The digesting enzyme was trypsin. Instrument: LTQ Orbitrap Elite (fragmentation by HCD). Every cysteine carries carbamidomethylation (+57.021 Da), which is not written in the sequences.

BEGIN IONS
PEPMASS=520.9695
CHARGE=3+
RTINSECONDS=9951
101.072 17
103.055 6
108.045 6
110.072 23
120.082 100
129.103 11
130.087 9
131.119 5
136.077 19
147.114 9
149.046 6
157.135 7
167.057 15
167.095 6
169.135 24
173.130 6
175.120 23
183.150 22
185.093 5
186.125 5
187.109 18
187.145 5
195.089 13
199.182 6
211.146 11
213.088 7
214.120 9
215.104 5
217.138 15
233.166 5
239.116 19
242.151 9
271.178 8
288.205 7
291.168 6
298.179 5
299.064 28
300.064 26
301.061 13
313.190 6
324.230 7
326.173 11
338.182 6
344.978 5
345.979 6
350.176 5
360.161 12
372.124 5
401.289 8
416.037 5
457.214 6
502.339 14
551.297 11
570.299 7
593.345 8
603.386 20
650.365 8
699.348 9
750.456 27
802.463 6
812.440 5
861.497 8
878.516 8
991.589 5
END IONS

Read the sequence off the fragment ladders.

Converting the precursor at m/z 520.9695 (3+) to neutral mass gives 1559.887 Da.

y series, reading in from the C-terminus, initial value water plus a proton (19.018):
y1 175.120: +156.102 = R
y2 288.205: +113.085 = L/I
y3 401.289: +113.084 = L/I
y4 502.339: +101.050 = T
y5 603.386: +101.047 = T
y6 750.456: +147.070 = F
y7 878.516: +128.060 = Q
What is left from the last y ion to MH+: 682.38 = a gap (residues unknown)

The b series goes from the N-terminus, and its starting value is a proton (1.007):
b ion 360.161: +359.154 = a gap (residues unknown)
b ion 457.214: +97.053 = P
b ion 570.299: +113.085 = L/I

Joining the ladders at b 570.299 and y 878.516: 113.09 = L/I

Reading, N- to C-terminus: [359.154]PLLQFTTLLR (unresolved stretches are given as masses). L stands for leucine or isoleucine, which have the same mass.

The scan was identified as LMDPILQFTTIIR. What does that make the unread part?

Gap 359.154 -> LMD (359.151)
The peptide's calculated mass is 1559.875 Da.

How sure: confident, 99%
Labelled peaks:
m/z 120.082: immonium F
m/z 750.456: y6
m/z 175.120: y1
m/z 603.386: y5
m/z 101.072: immonium Q
m/z 217.138: a2
m/z 502.339: y4
m/z 360.161: b3
m/z 326.173: internal-DPI
m/z 878.516: y7
m/z 401.289: y3
m/z 271.178: y2-NH3
m/z 324.230: internal-PIL
m/z 288.205: y2
m/z 570.299: b5
m/z 457.214: b4
m/z 350.176: internal-FTT